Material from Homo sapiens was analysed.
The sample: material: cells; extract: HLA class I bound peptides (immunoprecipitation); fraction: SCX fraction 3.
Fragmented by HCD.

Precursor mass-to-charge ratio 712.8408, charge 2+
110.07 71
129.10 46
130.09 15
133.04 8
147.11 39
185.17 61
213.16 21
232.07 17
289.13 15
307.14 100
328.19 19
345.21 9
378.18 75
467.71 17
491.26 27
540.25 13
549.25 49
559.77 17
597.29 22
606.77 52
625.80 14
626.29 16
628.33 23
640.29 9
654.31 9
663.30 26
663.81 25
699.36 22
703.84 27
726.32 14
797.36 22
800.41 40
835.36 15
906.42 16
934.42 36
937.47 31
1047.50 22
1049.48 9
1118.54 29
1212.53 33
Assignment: VLDC[+57.0215]HTAHIAC[+57.0215]K
Assignment confidence: 50%
Close rivals: VIDC[+57.0215]HTAHIAC[+57.0215]K - 50%
Fragment annotation under the best match: y2 = 307.14, y3 = 378.18, imm H = 110.07, a2 = 185.17, y10++ = 606.77, y9++ = 549.25, y1-H2O = 129.10, y7 = 800.41, y1 = 147.11, b8 = 934.42, y10 = 1212.53, y8 = 937.47, b10 = 1118.54, precursor-H2O++ = 703.84, y4 = 491.26, y11++ = 663.30, y5 = 628.33, b9 = 1047.50, b7 = 797.36, y6 = 699.36, b2 = 213.16, b3 = 328.19, b8++ = 467.71, internal-AC[+57.0215] = 232.07, b10++ = 559.77, y2-H2O = 289.13, y1-NH3 = 130.09, b6 = 726.32, y9-H2O++ = 540.25, y11-H2O++ = 654.31, imm C(cam) = 133.04